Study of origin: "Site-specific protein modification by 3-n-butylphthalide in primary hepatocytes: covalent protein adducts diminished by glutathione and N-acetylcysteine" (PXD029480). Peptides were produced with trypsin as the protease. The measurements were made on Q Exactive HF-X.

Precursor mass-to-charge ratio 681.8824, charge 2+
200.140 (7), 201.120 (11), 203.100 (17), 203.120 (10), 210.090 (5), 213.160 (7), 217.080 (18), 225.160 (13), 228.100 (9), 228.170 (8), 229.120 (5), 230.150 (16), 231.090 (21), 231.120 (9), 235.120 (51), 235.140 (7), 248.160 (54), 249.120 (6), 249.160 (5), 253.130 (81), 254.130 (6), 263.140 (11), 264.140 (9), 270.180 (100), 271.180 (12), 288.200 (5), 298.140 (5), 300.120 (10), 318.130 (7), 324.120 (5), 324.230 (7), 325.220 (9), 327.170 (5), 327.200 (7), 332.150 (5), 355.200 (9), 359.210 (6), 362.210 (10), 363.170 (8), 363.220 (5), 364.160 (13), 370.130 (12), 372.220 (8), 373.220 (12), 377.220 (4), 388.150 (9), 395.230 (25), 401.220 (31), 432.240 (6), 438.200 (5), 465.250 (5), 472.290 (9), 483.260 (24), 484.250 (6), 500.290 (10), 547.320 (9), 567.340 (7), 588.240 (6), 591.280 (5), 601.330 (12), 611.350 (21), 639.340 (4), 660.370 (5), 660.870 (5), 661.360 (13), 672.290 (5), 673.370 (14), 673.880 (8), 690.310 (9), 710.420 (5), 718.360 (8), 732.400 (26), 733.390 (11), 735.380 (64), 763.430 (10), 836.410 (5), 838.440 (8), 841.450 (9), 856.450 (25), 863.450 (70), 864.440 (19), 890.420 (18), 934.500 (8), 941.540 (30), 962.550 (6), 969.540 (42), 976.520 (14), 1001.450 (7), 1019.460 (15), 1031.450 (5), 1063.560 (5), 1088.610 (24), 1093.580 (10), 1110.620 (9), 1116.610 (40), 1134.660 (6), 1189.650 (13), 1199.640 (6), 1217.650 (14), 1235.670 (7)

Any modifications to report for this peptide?
Nope.

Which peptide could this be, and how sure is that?
GLVMVKPGSIQPH
Reliability: 99%
Competing matches: none

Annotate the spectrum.
235.120 (y2-H2O) | 253.130 (y2) | 270.180 (b3) | 325.220 (int. VKP) | 355.200 (int. PGSI) | 359.210 (int. MVK) | 363.220 (b7++) | 364.160 (y3-NH3) | 401.220 (b4) | 432.240 (y8++) | 500.290 (b5) | 611.350 (b6-NH3) | 673.370 (precursor-NH3++) | 718.360 (y7-NH3) | 735.380 (y7) | 962.550 (y9) | 1093.580 (y10) | 1110.620 (b11)

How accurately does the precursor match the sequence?
m/z (calc) = 681.8817; error = +1.0 ppm.

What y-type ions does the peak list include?
y2, y7, y8, y9 and y10.

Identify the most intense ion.
m/z 270.180 is due to b3, that is, the first 3 residues (GLV), charge 1+.